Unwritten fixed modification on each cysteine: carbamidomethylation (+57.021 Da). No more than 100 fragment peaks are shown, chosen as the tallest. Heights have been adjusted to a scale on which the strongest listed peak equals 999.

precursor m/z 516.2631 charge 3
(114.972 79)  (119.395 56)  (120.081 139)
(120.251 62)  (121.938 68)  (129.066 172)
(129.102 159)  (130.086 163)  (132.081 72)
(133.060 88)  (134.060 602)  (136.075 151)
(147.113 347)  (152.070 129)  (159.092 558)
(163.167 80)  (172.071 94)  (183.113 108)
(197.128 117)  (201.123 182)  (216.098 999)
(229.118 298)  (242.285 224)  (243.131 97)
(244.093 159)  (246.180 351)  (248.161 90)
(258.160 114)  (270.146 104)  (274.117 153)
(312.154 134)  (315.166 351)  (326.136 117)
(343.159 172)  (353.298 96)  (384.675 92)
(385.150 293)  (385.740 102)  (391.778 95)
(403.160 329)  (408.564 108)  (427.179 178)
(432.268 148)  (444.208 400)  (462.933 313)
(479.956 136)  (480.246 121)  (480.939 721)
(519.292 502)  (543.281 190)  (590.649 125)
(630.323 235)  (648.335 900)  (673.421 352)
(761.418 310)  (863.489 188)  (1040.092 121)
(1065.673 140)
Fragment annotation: 129.102 [y(1)-H2O] | 130.086 [y(1)-NH3] | 147.113 [y(1)] | 159.092 [imm. W] | 201.123 [int(VE-CO)] | 216.098 [b(2)] | 229.118 [int(VE)] | 244.093 [int(DQ)] | 246.180 [y(2)] | 274.117 [int(SW)] | 315.166 [b(3)] | 343.159 [int(NVE)] | 385.150 [int(ESW-H2O)] | 403.160 [int(ESW)] | 427.179 [b(4)-NH3] | 444.208 [b(4)] | 519.292 [y(4)] | 543.281 [b(5)] | 630.323 [y(5)-H2O] | 648.335 [y(5)] | 761.418 [y(6)]
Possible identities:
1. TNVEVDQIESWVK | almost certain
Mods: none
Formula: C68H107N17O24
Monoisotopic mass: 1545.7675 Da
Precursor error: -0.0 ppm
Cleavages seen: 9 of 12
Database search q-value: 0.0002

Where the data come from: The proteins were cleaved with trypsin. Fragmentation: HCD; instrument: Q Exactive.